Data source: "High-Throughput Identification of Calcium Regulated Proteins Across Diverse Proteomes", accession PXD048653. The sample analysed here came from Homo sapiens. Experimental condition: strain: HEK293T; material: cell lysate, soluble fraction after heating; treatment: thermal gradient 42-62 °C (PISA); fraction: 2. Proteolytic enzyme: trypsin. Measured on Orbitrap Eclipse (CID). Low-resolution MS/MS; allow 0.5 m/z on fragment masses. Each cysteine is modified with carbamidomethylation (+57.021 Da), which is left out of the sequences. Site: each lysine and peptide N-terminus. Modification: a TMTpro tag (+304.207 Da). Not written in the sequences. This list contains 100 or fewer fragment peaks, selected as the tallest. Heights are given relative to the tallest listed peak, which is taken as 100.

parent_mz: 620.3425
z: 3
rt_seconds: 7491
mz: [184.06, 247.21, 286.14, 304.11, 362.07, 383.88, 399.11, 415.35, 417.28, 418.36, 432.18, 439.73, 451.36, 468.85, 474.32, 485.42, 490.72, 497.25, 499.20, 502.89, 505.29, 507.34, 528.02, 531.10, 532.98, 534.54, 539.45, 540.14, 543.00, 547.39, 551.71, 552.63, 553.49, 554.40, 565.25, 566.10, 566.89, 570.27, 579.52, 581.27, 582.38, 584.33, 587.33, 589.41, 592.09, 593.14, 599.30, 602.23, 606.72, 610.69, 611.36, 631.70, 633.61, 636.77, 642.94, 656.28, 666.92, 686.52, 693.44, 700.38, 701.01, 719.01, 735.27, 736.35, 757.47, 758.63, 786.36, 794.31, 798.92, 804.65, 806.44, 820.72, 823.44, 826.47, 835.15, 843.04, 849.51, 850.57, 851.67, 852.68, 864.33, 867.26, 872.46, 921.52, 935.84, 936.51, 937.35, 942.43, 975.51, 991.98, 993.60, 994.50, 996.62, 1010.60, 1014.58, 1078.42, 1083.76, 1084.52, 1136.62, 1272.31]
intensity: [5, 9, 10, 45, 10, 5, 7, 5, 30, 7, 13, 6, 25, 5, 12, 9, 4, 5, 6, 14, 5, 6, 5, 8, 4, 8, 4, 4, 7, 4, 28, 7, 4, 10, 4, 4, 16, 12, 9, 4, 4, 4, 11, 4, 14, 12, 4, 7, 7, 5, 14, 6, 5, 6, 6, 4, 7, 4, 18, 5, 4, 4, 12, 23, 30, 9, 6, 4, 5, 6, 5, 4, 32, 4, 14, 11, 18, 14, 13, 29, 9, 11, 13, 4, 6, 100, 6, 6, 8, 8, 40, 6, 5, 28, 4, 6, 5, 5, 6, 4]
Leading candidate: FRDTYDAVLWLR, probable, 90%
Modified residues: only the fixed ones; Formula: C81[13C]7H132N20[15N]2O22; Precursor mass error: -0.3 ppm; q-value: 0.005; Organism: Homo sapiens; Observed mass: 1858.006 Da; Order not shown by the fragments: F1-D3, T4-Y5, V8-L9, W10-L11
Annotation: b3 2+ = 362.07 | y3 = 474.32 | b6 2+ = 551.71 | y4-NH3 = 570.27 | y4 or b7 2+ = 587.33 | y5 = 686.52 | b9 2+ = 693.44 | y6 = 757.47 | y6 isotope = 758.63 | b4-H2O = 806.44 | b11 2+ = 843.04 | y7 = 872.46 | y9 = 1136.62